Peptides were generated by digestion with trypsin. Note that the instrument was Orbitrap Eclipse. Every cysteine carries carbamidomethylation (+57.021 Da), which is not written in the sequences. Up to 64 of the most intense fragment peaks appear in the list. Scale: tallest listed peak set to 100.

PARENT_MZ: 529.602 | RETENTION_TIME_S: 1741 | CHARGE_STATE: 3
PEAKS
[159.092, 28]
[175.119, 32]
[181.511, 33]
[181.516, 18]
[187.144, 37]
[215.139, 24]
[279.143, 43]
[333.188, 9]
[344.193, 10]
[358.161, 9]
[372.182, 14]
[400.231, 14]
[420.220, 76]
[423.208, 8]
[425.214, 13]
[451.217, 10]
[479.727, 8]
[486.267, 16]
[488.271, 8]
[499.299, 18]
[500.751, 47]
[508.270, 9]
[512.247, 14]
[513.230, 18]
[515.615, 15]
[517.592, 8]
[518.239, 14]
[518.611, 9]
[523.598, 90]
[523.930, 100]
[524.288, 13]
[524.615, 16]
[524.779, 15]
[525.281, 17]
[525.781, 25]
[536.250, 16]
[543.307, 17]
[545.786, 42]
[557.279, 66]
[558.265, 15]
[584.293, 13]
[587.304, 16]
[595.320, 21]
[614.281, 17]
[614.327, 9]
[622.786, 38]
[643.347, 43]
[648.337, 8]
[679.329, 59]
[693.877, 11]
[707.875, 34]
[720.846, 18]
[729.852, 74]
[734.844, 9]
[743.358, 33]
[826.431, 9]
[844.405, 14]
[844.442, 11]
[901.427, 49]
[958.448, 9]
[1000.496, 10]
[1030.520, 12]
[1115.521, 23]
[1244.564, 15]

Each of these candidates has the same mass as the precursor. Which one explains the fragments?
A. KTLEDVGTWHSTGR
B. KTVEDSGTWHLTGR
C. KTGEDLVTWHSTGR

The peptide is KTLEDVGTWHSTGR (A). b and y ions matched to peaks: 22 for A, 4 for B and 13 for C.

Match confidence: 99%
Matched peaks:
175.119  y(1)
333.188  y(3)
420.220  y(4)
557.279  y(5)
279.143  y(5)(2+)
743.358  y(6)
372.182  y(6)(2+)
844.405  y(7)
901.427  y(8)
451.217  y(8)(2+)
1000.496  y(9)
500.751  y(9)(2+)
1115.521  y(10)
558.265  y(10)(2+)
1244.564  y(11)
622.786  y(11)(2+)
679.329  y(12)(2+)
729.852  y(13)(2+)
587.304  b(5)
844.442  b(8)
1030.520  b(9)
584.293  b(10)(2+)
720.846  y(13)-18(2+)
826.431  b(8)-18
523.598  p-18(3+)
523.930  p-17(3+)
187.144  internal-TL-28
215.139  internal-TL
358.161  internal-LED
159.092  imm(W)